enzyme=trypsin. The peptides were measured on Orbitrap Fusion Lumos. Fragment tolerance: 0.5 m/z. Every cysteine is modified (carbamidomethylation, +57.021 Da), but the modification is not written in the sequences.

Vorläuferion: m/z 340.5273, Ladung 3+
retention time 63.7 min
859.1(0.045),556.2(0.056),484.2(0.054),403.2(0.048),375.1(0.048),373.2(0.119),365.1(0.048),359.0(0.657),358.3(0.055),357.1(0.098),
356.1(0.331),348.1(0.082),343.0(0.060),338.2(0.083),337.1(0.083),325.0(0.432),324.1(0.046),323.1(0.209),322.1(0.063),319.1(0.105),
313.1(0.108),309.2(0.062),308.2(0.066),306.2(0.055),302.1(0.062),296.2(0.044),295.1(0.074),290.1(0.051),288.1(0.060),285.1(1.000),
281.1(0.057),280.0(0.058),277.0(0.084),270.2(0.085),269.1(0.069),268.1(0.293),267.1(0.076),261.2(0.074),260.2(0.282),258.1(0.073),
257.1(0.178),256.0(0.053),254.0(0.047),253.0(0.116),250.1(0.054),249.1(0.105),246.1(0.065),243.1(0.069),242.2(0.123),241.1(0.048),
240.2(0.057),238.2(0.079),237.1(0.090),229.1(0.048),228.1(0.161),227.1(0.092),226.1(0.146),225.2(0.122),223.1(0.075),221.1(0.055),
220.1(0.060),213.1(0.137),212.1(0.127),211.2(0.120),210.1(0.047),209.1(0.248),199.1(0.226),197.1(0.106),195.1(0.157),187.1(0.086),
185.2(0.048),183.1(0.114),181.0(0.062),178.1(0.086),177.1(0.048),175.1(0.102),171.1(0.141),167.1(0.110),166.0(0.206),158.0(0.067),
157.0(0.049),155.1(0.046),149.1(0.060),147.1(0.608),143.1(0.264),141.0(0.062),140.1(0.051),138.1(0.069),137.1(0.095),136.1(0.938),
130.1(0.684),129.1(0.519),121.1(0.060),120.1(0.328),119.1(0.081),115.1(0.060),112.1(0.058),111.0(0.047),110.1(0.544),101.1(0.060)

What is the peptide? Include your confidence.
FHAQYLLK
How sure: confident, 98%

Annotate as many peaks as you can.
imm(H) = 110.1, imm(F) = 120.1, y1-H2O = 129.1, imm(Y) = 136.1, b2++ = 143.1, y1 = 147.1, y3++ = 187.1, a2 = 257.1, y2 = 260.2, b2 = 285.1, b3-H2O = 338.2, b3 = 356.1, b3 iso1 = 357.1, y3 = 373.2, b4 = 484.2

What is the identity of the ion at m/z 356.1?
Ion: b3. m/z: 356.1. Corresponds to the first 3 residues (FHA), charge 1+.